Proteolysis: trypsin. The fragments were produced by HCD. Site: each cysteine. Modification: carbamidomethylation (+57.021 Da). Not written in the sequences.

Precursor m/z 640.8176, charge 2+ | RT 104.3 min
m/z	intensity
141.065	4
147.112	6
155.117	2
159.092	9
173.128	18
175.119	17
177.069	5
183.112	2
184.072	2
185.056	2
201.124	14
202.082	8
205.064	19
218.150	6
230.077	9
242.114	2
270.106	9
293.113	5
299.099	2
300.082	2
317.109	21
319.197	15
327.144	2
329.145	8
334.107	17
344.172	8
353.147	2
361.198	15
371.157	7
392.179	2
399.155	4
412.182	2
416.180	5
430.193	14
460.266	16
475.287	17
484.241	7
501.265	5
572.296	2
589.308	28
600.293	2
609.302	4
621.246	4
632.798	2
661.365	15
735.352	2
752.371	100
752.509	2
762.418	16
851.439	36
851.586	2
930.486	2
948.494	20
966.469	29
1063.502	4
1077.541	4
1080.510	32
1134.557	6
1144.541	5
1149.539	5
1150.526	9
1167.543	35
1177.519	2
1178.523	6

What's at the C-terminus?
Arginine [R].

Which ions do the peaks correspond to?
ion	m/z
Imm-W	159.092
a2+	173.128
y1+	175.119
b2-H2O+	183.112
int(SN-H2O)	184.072
b2+	201.124
int(SN)	202.082
int(ND)	230.077
int(YE)	293.113
int(SND-H2O)	299.099
int(SND)	317.109
int(NDV)	329.145
y2-NH3+	344.172
y2+	361.198
int(VYE)	392.179
b4-H2O+	412.182
int(SNDV)	416.180
b4+	430.193
y3+	460.266
y4+	589.308
y5-NH3+	735.352
y5+	752.371
y6+	851.439
y7+	966.469
y8+	1080.510
y9-H2O+	1149.539
y9-NH3+	1150.526
y9+	1167.543

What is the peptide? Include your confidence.
LSNDVYEVWR (99%)
Likely co-fragmented peptide: M[Oxidation]GEWTWGVTAK [z=2] - y1+ 147.112, b2+ 205.064, y2+ 218.150, y3+ 319.197, b3+ 334.107, y5+ 475.287, y6+ 661.365, y7+ 762.418, y8+ 948.494, y9+ 1077.541, y10+ 1134.557